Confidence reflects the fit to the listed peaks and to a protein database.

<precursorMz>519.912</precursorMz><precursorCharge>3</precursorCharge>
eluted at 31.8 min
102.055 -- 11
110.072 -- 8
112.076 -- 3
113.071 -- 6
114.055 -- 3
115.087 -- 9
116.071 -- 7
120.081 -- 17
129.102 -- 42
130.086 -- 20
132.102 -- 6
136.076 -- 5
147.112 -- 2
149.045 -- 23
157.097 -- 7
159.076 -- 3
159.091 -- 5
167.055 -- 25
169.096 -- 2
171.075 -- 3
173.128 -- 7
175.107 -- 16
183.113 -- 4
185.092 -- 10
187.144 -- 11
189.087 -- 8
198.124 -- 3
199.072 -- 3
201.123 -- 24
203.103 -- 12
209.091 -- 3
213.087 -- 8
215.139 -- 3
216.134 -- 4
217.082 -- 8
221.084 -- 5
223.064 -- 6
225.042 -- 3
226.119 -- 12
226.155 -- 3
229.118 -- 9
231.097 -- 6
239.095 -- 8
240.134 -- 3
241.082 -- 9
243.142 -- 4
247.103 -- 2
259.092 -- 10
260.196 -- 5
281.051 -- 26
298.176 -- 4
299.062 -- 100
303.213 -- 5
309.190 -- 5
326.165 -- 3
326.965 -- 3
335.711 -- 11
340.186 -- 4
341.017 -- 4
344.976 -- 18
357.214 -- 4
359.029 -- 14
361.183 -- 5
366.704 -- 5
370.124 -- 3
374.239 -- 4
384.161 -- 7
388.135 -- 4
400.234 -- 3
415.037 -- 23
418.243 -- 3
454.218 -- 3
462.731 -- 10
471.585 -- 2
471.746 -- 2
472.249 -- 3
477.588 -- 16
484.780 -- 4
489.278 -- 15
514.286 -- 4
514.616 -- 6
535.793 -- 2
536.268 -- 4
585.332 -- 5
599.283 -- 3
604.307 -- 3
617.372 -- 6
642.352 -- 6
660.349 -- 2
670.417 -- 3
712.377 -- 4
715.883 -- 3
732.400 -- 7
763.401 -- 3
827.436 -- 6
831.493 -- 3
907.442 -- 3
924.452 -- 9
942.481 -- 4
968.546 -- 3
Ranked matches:
1) VEEEFPDLSKHNN (90%)
Formula: C67H100N18O25 | Monoisotopic mass: 1556.7107 Da | Bonds covered: 7 of 12 | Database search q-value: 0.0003 | Protein match: creatine kinase (C7ASM1) | Position in protein: 16-28 | Neutral mass: 1556.714 Da | Order not shown by the fragments: V1-E2, P6-D7, S9-K10
Peak assignments:
102.055	immonium E
110.072	immonium H
120.081	immonium F
201.123	a_2
229.118	b_2
247.103	y_2
384.161	y_3
454.218	y_8-NH3 2+
462.731	y_8 2+
536.268	y_9 2+
599.283	y_5
712.377	y_6
907.442	y_8-NH3
924.452	y_8
Looks chimeric with: WRKNIEDKADRK [z=3] - y_1 147.112, y_2 303.213, y_3 418.243, y_4 489.278, y_5 617.372, y_6 732.400, b_7 942.481

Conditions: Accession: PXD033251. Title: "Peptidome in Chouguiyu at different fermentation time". organism=Siniperca chuatsi. Recorded for this sample: material: fermented fish (Chouguiyu); treatment: spontaneous fermentation; time: 8 days fermentation; extract: peptide extract (0.01 M HCl, ethanol deproteinised). Measurement was carried out with no protease digestion. MS2 spectra: HCD, acquired on Q Exactive HF.